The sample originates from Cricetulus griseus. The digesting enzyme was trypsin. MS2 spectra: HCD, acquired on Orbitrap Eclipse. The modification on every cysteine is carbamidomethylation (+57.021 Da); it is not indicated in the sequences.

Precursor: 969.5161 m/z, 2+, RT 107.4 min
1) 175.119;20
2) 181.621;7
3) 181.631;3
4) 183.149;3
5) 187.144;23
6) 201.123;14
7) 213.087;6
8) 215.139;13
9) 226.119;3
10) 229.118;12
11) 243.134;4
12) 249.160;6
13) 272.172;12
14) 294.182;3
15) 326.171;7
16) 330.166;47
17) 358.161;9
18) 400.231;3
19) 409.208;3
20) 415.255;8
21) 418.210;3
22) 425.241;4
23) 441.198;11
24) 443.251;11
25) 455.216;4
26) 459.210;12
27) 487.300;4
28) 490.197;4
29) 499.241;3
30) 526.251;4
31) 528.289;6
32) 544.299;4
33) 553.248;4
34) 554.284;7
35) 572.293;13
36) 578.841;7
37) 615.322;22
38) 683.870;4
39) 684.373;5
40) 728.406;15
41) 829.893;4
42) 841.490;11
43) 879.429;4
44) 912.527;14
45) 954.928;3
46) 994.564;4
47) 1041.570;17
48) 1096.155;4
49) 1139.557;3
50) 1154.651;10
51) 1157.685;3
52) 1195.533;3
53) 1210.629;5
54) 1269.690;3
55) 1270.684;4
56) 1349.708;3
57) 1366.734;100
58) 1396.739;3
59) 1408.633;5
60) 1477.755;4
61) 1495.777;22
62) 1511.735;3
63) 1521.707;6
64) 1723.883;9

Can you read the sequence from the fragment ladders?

The precursor ion (m/z 969.5161, charge 2+) has a neutral mass of 1937.018 Da.

Beginning at water plus a proton (19.018), read the y ions from the C-terminus:
y1 175.119: +156.101 = R
y2 272.172: +97.053 = P
y3 400.231: +128.059 = Q
y4 528.289: +128.058 = Q
y5 615.322: +87.033 = S
y6 728.406: +113.084 = L/I
y7 841.490: +113.084 = L/I
y8 912.527: +71.037 = A
y9 1041.570: +129.043 = E
y10 1154.651: +113.081 = L/I
y11 1269.690: +115.039 = D
y12 1366.734: +97.044 = P
y13 1495.777: +129.043 = E
y15 1723.883: +228.106 = a gap that fits D + L/I, or E + V, or M + P (order open)
Whole peptide (MH+) minus the last y ion: 214.14 = a gap that fits L/I + T (order open)

Reading from the N-terminal end, the b series starts at a proton (1.007):
b2 215.139: +214.132 = a gap that fits L/I + T (order open)
b3 330.166: +115.027 = D
b4 443.251: +113.085 = L/I
b5 572.293: +129.042 = E
b? 1210.629: +638.336 = an unassigned stretch

That gives [gap 214.132]DLEPDLEALLSQQPR; these steps do not settle the rest. L = Leu or Ile.

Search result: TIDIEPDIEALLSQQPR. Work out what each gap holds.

The gap of 214.132 is TI, calculated 214.132.
Its calculated mass is 1937.011 Da, and the precursor gives 1937.018.

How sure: firm, 99%
Matched peaks: y1 175.12 | a2 187.14 | internal LS 201.12 | internal PD 213.09 | b2 215.14 | internal QP 226.12 | internal ID 229.12 | internal IE 243.13 | y2 272.17 | internal PDI 326.17 | b3 330.17 | internal DIE 358.16 | y3 400.23 | a4 415.26 | b4-H2O 425.24 | b4 443.25 | internal DIEP 455.22 | internal PDIEA 526.25 | y4 528.29 | a5 544.30 | b5-H2O 554.28 | b5 572.29 | y5 615.32 | y12++ 683.87 | y12++ iso1 684.37 | y6 728.41 | y7 841.49 | y8 912.53 | y9 1041.57 | y10 1154.65 | b11 1210.63 | y11 1269.69 | y11 iso1 1270.68 | y12-NH3 1349.71 | y12 1366.73 | y13-H2O 1477.76 | y13 1495.78 | y15 1723.88